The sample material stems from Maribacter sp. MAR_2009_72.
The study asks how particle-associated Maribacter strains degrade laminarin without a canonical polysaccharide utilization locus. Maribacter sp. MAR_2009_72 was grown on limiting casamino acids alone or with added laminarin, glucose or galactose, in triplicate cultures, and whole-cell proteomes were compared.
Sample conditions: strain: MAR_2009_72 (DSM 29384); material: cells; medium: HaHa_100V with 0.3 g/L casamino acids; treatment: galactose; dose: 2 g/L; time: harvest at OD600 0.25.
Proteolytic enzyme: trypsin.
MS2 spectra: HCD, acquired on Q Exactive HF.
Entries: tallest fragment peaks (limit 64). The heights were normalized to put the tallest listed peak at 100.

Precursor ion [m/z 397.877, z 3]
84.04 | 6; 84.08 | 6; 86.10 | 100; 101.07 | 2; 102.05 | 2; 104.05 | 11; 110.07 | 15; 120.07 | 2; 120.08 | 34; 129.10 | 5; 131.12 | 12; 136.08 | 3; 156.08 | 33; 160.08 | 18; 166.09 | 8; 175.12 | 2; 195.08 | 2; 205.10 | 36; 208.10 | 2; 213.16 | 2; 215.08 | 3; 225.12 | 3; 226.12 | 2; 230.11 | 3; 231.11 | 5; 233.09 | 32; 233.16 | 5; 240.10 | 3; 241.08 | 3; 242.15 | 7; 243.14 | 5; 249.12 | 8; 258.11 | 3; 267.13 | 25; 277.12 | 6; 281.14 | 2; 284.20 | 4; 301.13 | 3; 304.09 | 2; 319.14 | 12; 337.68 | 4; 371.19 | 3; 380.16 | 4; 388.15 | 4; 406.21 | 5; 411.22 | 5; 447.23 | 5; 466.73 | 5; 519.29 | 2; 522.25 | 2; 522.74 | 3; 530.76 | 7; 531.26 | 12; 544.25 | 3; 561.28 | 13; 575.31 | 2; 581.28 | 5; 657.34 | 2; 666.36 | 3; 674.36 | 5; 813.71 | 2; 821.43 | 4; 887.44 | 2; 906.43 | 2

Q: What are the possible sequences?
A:
1) LQEFLNKYH (near certain)

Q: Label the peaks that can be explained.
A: [(86.10, "imm(L/I)"), (120.08, "imm(F)"), (156.08, "y1"), (110.07, "imm(H)"), (561.28, "y4"), (319.14, "y2"), (531.26, "y8-NH3(2+)"), (249.12, "internal EF-CO"), (530.76, "y8-H2O(2+)"), (242.15, "b2"), (84.04, "imm(E-H2O)"), (84.08, "imm(K-NH3)"), (277.12, "internal EF"), (447.23, "y3"), (674.36, "y5"), (243.14, "internal NK"), (466.73, "y7-H2O(2+)"), (406.21, "internal NKY"), (411.22, "y6(2+)"), (337.68, "y5(2+)"), (821.43, "y6"), (240.10, "internal QE-H2O"), (225.12, "b2-NH3"), (258.11, "internal QE"), (230.11, "internal QE-CO"), (544.25, "y4-NH3"), (301.13, "y2-H2O"), (136.08, "imm(Y)"), (371.19, "b3"), (101.07, "imm(Q)"), (519.29, "internal LNKY"), (281.14, "y4(2+)"), (102.05, "imm(E)"), (657.34, "y5-NH3")]

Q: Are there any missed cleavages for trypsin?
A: The count is 1, after K7.

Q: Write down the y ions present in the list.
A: y1, y2, y3, y4, y5 and y6.

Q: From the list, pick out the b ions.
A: b2 and b3.